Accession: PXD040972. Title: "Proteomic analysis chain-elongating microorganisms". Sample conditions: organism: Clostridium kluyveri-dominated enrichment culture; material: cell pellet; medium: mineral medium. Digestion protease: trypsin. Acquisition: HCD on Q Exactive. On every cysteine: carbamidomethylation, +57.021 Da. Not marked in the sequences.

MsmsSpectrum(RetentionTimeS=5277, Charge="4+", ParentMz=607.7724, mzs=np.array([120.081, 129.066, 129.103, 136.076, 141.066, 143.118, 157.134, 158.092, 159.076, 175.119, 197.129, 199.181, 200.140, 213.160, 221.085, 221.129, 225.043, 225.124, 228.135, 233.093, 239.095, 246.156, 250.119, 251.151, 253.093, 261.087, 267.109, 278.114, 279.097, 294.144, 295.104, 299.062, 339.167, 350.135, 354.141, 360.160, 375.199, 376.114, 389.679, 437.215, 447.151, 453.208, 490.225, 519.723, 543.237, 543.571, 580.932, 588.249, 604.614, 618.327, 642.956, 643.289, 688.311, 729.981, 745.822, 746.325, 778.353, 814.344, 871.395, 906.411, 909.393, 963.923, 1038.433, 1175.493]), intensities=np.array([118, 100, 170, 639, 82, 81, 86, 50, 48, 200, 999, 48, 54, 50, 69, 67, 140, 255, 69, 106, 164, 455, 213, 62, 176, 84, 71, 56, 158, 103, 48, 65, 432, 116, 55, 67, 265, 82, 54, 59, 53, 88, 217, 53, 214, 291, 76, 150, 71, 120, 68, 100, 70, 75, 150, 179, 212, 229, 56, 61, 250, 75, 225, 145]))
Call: [-17.0265]-QLNYDAIHDTVHEMCKDEAR (confidence 0.99)
Modifications: cyclisation to pyroglutamate on the N-terminus
Elemental formula: C101H154N30O36S2
Calculated monoisotopic mass: 2427.0583 Da
Error: +0.9 ppm
Intensity explained: 79%
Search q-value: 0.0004
Annotation: 136.08 [imm(Y)] | 158.09 [y1-17] | 175.12 [y1] | 197.13 [a2] | 200.14 [internal LN-28] | 225.12 [b2] | 228.14 [internal LN] | 246.16 [y2] | 250.12 [internal NY-28] | 251.15 [internal IH] | 253.09 [internal HD] | 267.11 [internal HE] | 278.11 [internal NY] | 279.10 [internal YD] | 339.17 [b3] | 350.14 [internal YDA] | 354.14 [internal HDT] | 375.20 [y3] | 389.68 [y6(2+)] | 437.22 [internal DAIH] | 453.21 [internal HDTV] | 490.23 [y4] | 519.72 [y8(2+)] | 543.24 [y13(3+)] | 543.57 [y13(3+) M+1] | 580.93 [y14(3+)] | 588.25 [y9(2+)] | 604.61 [y15(3+)] | 618.33 [y5] | 642.96 [y16(3+)] | 643.29 [y16(3+) M+1] | 688.31 [y11(2+)] | 745.82 [y12(2+)] | 746.33 [y12(2+) M+1] | 778.35 [y6] | 814.34 [y13(2+)] | 906.41 [y15(2+)] | 909.39 [y7] | 963.92 [y16(2+)] | 1038.43 [y8] | 1175.49 [y9]